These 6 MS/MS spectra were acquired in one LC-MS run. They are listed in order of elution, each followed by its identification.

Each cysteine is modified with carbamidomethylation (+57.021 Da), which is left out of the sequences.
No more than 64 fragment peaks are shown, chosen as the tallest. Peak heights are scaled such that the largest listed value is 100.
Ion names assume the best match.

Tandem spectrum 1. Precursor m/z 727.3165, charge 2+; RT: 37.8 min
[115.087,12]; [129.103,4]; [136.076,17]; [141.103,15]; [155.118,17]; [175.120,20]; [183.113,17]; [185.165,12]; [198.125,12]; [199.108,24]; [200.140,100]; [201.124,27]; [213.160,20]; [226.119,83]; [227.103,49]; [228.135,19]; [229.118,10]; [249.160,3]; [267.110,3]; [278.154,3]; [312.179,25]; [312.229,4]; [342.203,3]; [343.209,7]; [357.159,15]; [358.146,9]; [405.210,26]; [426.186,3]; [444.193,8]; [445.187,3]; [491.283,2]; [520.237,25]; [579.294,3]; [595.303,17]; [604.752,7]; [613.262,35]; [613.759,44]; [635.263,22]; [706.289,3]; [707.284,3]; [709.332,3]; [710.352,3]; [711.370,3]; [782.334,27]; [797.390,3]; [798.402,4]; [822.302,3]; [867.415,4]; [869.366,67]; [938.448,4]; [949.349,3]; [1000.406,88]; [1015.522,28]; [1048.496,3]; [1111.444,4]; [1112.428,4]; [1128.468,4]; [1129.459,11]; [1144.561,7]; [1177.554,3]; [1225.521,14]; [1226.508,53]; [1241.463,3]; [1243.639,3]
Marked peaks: 175.120 (y1) | 405.210 (y3) | 520.237 (y4) | 635.263 (y5) | 782.334 (y6) | 869.366 (y7) | 1000.406 (y8) | 1129.459 (y9) | 1226.508 (y10) | 613.759 (y10(2+)) | 228.135 (b2) | 426.186 (y7-H2O(2+)) | 1111.444 (y9-H2O) | 1112.428 (y9-NH3) | 604.752 (y10-H2O(2+)) | 200.140 (a2) | 199.108 (internal PQ[Deamidated]-CO) | 227.103 (internal PQ[Deamidated]) | 358.146 (internal PQ[Deamidated]M)
Putative peptide: NIPQ[Deamidated]MSFDDTER - 95%
Molecular formula: C60H92N16O24S | Precursor mass error: -0.5 ppm | Bond coverage: 9 of 11 | Protein match: PITH domain-containing protein 1 (PITHD1, Q9GZP4) | Taxon: Homo sapiens | Precursor neutral mass: 1452.618 Da

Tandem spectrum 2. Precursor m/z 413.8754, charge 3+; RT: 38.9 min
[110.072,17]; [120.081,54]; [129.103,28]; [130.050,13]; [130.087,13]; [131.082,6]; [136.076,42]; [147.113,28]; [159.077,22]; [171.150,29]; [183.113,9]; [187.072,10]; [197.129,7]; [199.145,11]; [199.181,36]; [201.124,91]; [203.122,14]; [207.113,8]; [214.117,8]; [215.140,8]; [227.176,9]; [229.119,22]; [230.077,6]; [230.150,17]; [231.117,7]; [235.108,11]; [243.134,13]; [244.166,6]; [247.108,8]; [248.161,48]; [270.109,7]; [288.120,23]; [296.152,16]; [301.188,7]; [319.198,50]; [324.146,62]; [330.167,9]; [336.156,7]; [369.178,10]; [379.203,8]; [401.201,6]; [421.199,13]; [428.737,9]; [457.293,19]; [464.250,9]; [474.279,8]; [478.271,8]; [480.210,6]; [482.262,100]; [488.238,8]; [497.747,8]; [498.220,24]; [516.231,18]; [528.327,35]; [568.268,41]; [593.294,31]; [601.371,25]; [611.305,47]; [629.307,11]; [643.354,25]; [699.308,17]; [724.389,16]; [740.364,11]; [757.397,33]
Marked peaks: 147.113 (y1) | 248.161 (y2) | 319.198 (y3) | 482.262 (y4) | 611.305 (y5) | 724.389 (y6) | 229.119 (b2) | 330.167 (b3) | 516.231 (b5) | 129.103 (y1-H2O) | 130.087 (y1-NH3) | 230.150 (y2-H2O) | 301.188 (y3-H2O) | 464.250 (y4-H2O) | 593.294 (y5-H2O) | 369.178 (b4-H2O) | 498.220 (b5-H2O) | 201.124 (a2) | 488.238 (a5) | 131.082 (internal TG-CO) | 159.077 (internal TG) | 187.072 (internal GE) | 197.129 (internal LT-H2O) | 207.113 (internal YA-CO) | 215.140 (internal LT) | 235.108 (internal YA) | 243.134 (internal EL) | 270.109 (internal TGE-H2O) | 288.120 (internal TGE) | 336.156 (internal YAT) | 401.201 (internal LTGE) | 136.076 (imm(Y))
Putative peptide: DLTGELEYATK - 99%
Molecular formula: C54H86N12O21 | Precursor mass error: +1.1 ppm | Bond coverage: 8 of 10 | Protein match: PITH domain-containing protein 1 (PITHD1, Q9GZP4) | Taxon: Homo sapiens | Precursor neutral mass: 1238.604 Da

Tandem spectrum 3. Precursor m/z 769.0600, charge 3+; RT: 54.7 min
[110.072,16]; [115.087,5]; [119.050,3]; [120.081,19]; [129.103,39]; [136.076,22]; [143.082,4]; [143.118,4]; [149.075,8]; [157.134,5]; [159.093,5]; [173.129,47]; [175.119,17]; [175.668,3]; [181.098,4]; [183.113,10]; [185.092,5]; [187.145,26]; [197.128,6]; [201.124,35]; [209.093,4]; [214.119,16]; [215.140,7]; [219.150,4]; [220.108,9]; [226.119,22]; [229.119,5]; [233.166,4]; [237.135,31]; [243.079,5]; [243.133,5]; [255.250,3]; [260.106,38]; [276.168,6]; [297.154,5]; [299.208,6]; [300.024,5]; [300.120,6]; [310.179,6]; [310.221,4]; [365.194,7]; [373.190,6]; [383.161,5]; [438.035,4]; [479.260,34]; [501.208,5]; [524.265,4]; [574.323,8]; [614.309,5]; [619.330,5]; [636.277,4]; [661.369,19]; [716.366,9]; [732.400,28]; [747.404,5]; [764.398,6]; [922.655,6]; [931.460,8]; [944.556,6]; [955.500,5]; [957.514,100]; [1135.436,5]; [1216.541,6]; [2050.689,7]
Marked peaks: 175.119 (y1) | 276.168 (y2) | 574.323 (y5) | 661.369 (y6) | 732.400 (y7) | 957.514 (y9) | 479.260 (y9(2+)) | 201.124 (b2) | 716.366 (b6) | 931.460 (b8) | 183.113 (b2-H2O) | 173.129 (a2) | 187.145 (internal TL-CO) | 197.128 (internal TL-H2O) | 215.140 (internal TL) | 226.119 (internal PQ) | 260.106 (internal QM) | 297.154 (internal PQA) | 159.093 (imm(W))
Putative peptide: TVSEWISQMATLPQASNLATR as its M+1 isotope - 90%
Molecular formula: C99H162N28O33S | Bond coverage: 9 of 20 | Protein match: E3 ubiquitin-protein ligase HUWE1 (HUWE1, Q7Z6Z7) | Taxon: Homo sapiens | Precursor neutral mass: 2304.158 Da (M+1 peak)

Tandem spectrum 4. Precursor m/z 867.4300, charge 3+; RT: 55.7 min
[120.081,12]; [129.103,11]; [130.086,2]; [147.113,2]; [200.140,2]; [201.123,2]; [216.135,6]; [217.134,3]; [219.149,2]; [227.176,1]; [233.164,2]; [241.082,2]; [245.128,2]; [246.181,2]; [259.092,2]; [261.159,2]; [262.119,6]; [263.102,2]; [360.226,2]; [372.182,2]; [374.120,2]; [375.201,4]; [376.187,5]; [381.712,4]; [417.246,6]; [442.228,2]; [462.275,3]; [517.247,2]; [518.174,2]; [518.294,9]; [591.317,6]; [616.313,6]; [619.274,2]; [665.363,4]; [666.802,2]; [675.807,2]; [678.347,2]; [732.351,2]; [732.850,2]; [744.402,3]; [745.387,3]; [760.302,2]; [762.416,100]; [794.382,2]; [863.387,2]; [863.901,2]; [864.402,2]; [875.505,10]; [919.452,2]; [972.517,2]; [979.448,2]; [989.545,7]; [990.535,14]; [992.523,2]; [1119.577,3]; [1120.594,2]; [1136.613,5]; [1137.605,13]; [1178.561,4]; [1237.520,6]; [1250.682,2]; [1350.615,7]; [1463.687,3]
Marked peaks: 147.113 (y1) | 246.181 (y2) | 360.226 (y3) | 417.246 (y4) | 518.294 (y5) | 665.363 (y6) | 762.416 (y7) | 381.712 (y7(2+)) | 875.505 (y8) | 990.535 (y9) | 1137.605 (y10) | 1250.682 (y11) | 216.135 (b2) | 462.275 (b4) | 591.317 (b5) | 678.347 (b6) | 864.402 (b8) | 979.448 (b9) | 1237.520 (b11) | 619.274 (b11(2+)) | 1350.615 (b12) | 675.807 (b12(2+)) | 1463.687 (b13) | 732.351 (b13(2+)) | 863.387 (b15(2+)) | 129.103 (y1-H2O) | 130.086 (y1-NH3) | 744.402 (y7-H2O) | 745.387 (y7-NH3) | 972.517 (y9-H2O) | 1119.577 (y10-H2O) | 666.802 (b12-H2O(2+)) | 217.134 (internal PF-CO) | 227.176 (internal LL) | 233.164 (internal LF-CO) | 241.082 (internal EE-H2O) | 245.128 (internal PF) | 259.092 (internal EE) | 261.159 (internal LF) | 263.102 (internal FN[Deamidated]) | 374.120 (internal DEE) | 376.187 (internal FVE) | 616.313 (internal PFTGNV) | 120.081 (imm(F)) | 732.850 (b13(2+) 13C)
Putative peptide: SKFVESDADEELLFN[Deamidated]IPFTGNVK - 98%
Molecular formula: C118H178N26O40 | Precursor mass error: -0.5 ppm | Bond coverage: 18 of 22 | Protein match: PITH domain-containing protein 1 (PITHD1, Q9GZP4) | Taxon: Homo sapiens | Precursor neutral mass: 2599.268 Da

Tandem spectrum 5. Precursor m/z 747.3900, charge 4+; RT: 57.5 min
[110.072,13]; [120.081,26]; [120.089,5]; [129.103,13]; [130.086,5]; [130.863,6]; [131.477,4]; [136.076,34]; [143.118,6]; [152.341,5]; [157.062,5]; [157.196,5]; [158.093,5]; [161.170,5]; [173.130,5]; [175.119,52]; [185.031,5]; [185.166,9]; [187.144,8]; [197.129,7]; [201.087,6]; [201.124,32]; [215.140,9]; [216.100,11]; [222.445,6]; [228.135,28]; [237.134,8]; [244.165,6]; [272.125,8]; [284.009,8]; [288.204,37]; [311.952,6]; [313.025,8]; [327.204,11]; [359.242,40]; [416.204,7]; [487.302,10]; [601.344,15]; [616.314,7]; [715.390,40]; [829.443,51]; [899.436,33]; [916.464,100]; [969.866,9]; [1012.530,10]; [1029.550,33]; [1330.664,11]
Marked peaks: 175.119 (y1) | 288.204 (y2) | 359.242 (y3) | 487.302 (y4) | 601.344 (y5) | 715.390 (y6) | 916.464 (y8) | 1029.550 (y9) | 237.134 (b2) | 158.093 (y1-NH3) | 899.436 (y8-NH3) | 1012.530 (y9-NH3) | 173.130 (internal LS-CO) | 187.144 (internal TL-CO) | 197.129 (internal TL-H2O) | 201.124 (internal LS) | 215.140 (internal TL) | 228.135 (internal LN) | 272.125 (internal DGV) | 327.204 (internal VVQ) | 110.072 (imm(H))
Putative peptide: HVDAHATLNDGVVVQVMGLLSNNNQALR as its M+1 isotope - 85%; else something else - 15%
Molecular formula: C126H209N41O41S | Bond coverage: 9 of 27 | Protein match: Ras GTPase-activating protein-binding protein 1 (G3BP1, Q13283) | Taxon: Homo sapiens | Precursor neutral mass: 2985.531 Da (M+1 peak)

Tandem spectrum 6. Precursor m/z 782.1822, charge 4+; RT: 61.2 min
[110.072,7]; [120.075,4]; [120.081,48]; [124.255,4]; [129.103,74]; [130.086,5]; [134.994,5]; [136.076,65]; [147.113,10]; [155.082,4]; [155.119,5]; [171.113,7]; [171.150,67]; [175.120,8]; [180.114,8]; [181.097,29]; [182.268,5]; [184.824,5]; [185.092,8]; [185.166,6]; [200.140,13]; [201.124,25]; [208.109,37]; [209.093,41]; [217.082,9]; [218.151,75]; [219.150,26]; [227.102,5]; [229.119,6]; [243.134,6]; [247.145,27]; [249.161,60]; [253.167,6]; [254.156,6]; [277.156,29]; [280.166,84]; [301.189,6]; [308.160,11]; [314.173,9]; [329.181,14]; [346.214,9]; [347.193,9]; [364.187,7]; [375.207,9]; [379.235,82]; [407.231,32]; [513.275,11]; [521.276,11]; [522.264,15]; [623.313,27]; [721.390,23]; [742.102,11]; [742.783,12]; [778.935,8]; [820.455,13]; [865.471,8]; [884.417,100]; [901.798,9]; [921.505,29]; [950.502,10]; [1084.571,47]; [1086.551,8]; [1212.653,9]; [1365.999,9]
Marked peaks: 147.113 (y1) | 218.151 (y2) | 347.193 (y3) | 721.390 (y6) | 820.455 (y7) | 921.505 (y8) | 1084.571 (y9) | 742.102 (y19(3+)) | 129.103 (y1-H2O) | 130.086 (y1-NH3) | 200.140 (y2-H2O) | 201.124 (y2-NH3) | 329.181 (y3-H2O) | 208.109 (b2-H2O) | 209.093 (b2-NH3) | 308.160 (b3-NH3) | 407.231 (b4-NH3) | 521.276 (b5-H2O) | 884.417 (b8-H2O) | 217.082 (internal DT) | 229.119 (internal DI) | 243.134 (internal LE) | 314.173 (internal VVD) | 364.187 (internal YTV) | 120.081 (imm(F)) | 136.076 (imm(Y))
Putative peptide: QPVVDTFDIRILMAKSVKYTVNFLEAK - 90%
Molecular formula: C144H233N35O40S | Precursor mass error: +0.1 ppm | Bond coverage: 8 of 26 | Protein match: Histone-arginine methyltransferase CARM1 (CARM1, Q86X55) | Taxon: Homo sapiens | Precursor neutral mass: 3124.700 Da

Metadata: Derived from Homo sapiens. Digestion of the proteins employed trypsin. Frag. method: HCD.